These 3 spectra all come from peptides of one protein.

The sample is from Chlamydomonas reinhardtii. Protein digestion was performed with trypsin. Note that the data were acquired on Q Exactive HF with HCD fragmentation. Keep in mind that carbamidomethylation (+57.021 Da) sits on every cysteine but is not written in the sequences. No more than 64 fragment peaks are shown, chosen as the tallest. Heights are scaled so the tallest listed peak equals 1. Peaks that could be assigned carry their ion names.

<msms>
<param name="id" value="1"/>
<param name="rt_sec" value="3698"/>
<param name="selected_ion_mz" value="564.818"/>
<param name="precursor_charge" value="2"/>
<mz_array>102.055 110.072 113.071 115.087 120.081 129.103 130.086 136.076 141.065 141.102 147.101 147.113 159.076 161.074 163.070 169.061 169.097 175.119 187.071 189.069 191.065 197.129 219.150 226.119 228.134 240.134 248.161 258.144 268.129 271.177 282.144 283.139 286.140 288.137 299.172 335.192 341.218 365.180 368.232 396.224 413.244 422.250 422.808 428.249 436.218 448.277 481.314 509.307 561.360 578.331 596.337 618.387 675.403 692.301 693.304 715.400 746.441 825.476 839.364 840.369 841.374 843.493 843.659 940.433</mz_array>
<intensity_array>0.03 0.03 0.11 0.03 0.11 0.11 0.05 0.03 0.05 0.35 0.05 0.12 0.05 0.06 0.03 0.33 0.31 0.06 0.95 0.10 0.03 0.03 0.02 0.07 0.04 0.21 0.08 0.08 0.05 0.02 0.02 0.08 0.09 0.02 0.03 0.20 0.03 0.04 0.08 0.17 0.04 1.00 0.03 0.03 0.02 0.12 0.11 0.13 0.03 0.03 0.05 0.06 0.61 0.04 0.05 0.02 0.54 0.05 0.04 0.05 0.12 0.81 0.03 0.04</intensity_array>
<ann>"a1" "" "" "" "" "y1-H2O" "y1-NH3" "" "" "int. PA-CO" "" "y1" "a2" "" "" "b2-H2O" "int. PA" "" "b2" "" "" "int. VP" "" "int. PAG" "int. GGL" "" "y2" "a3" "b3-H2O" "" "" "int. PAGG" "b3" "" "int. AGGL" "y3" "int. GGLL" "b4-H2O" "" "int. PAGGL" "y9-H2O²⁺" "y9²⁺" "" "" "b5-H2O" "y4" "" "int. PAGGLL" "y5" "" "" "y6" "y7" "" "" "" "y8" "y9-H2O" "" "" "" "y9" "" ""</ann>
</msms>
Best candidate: EGVPAGGLLSTK
Estimated confidence: 99%

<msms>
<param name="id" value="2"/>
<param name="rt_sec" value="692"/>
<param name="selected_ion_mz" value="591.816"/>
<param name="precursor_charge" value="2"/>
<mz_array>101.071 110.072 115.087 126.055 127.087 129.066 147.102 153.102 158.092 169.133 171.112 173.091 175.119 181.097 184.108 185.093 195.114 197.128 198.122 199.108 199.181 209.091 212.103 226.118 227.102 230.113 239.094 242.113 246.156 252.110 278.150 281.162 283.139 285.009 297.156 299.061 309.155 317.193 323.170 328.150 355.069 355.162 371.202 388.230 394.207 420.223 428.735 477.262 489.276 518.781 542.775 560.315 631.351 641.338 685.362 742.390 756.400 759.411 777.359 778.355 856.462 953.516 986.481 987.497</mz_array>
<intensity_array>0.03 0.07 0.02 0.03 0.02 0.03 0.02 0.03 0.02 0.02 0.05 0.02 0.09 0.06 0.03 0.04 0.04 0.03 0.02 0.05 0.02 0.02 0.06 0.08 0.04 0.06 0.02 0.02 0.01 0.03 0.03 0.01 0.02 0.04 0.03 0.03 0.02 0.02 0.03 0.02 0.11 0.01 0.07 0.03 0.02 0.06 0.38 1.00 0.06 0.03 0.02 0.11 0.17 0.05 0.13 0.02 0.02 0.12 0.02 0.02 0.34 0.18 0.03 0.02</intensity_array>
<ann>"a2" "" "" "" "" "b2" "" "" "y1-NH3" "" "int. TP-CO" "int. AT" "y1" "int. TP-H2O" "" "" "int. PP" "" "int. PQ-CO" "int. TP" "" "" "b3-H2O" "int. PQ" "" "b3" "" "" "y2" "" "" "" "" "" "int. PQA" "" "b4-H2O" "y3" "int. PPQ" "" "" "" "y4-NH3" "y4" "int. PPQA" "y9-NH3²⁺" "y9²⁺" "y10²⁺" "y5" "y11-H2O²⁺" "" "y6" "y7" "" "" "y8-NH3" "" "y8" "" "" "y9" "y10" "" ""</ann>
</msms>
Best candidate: GATPPQAATAAAR
Estimated confidence: 99%

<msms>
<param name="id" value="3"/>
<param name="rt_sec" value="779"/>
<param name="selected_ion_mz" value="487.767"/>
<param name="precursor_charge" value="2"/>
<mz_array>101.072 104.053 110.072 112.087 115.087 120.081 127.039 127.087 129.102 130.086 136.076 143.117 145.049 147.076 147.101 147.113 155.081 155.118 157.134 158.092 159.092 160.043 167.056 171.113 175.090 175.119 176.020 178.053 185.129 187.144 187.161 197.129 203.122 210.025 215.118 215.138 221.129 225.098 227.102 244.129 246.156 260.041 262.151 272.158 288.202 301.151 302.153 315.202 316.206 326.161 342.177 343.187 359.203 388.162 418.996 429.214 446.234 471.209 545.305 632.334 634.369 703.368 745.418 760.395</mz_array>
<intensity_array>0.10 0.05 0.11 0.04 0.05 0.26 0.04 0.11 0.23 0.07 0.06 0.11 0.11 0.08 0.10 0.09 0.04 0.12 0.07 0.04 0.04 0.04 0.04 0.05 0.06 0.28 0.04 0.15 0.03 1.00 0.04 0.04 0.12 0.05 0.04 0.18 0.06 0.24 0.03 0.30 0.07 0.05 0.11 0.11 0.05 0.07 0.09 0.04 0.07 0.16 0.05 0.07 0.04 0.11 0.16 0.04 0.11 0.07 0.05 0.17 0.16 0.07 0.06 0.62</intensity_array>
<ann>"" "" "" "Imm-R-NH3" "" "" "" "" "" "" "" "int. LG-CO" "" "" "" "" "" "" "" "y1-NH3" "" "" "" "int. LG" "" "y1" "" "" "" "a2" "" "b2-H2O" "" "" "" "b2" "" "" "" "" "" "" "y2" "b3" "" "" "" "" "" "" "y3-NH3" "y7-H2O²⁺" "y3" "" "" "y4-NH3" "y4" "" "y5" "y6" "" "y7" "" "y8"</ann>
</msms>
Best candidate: TLGASVSPSR
Estimated confidence: 99%

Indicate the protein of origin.
Central pair complex 1 (CPC1, Q6J4H1).